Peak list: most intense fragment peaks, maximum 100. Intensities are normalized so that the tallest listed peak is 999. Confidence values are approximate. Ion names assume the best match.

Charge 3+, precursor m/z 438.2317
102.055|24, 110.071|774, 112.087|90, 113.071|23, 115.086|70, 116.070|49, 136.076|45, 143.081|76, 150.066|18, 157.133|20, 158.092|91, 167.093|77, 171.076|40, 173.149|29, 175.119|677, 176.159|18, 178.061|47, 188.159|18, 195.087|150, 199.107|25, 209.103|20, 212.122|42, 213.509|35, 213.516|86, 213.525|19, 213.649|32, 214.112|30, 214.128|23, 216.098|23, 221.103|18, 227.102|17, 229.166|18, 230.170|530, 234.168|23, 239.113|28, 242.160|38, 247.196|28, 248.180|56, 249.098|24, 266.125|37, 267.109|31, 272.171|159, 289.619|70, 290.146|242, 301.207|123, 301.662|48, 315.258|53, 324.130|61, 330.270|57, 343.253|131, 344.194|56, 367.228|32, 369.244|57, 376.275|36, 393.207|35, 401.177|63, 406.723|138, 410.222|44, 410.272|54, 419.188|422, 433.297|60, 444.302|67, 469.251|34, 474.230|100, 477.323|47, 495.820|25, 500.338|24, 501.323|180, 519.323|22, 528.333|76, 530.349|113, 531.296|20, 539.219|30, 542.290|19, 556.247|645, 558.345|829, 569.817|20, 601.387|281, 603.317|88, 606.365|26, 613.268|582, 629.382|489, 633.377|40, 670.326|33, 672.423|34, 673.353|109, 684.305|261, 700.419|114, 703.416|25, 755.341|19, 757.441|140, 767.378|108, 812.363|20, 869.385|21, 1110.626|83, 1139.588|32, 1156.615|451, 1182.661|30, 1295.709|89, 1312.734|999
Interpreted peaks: 175.119 = y1 | 290.146 = y2 | 419.188 = y3 | 556.247 = y4 | 613.268 = y5 | 684.305 = y6 | 755.341 = y7 | 812.363 = y8 | 869.385 = y9 | 343.253 = b1 | 444.302 = b2 | 501.323 = b3 | 558.345 = b4 | 629.382 = b5 | 700.419 = b6 | 757.441 = b7 | 158.092 = y1-17 | 401.177 = y3-18 | 539.219 = y4-17 | 315.258 = a1 | 530.349 = a4 | 601.387 = a5 | 672.423 = a6 | 115.086 = int(AA-28) | 143.081 = int(AA) | 167.093 = int(GH-28) | 195.087 = int(GH) | 216.098 = int(TGG) | 239.113 = int(HQ(+0.98)-28) | 266.125 = int(AGH) | 267.109 = int(HQ(+0.98)) | 324.130 = int(GHQ(+0.98)) | 110.071 = immonium H | 112.087 = immonium R-17 | 230.170 = cleaved tag
Possible sequences:
* (+229.16)-LTGGAAGHQ(+0.98)DR, probability 99%
Calculated monoisotopic mass: 1311.6734 Da; Precursor mass error: -0.1 ppm; Cleavages seen: 10 of 10; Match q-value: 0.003; Protein match: Ly6/PLAUR domain-containing protein 3 (LYPD3, O95274); Precursor neutral mass: 1311.673 Da; Residues whose order the peaks leave open: none

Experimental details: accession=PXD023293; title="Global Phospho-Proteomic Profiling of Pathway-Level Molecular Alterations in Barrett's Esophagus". The sample was prepared from Homo sapiens. The sample: material: esophageal biopsy; multiplexed: Barrett's esophagus, paired adjacent normal and non-Barrett's control biopsies. The proteins had been digested by trypsin. Acquisition was done on Q Exactive HF-X. Fragment m/z values are singly charged equivalents where a charge could be assigned, and as recorded otherwise.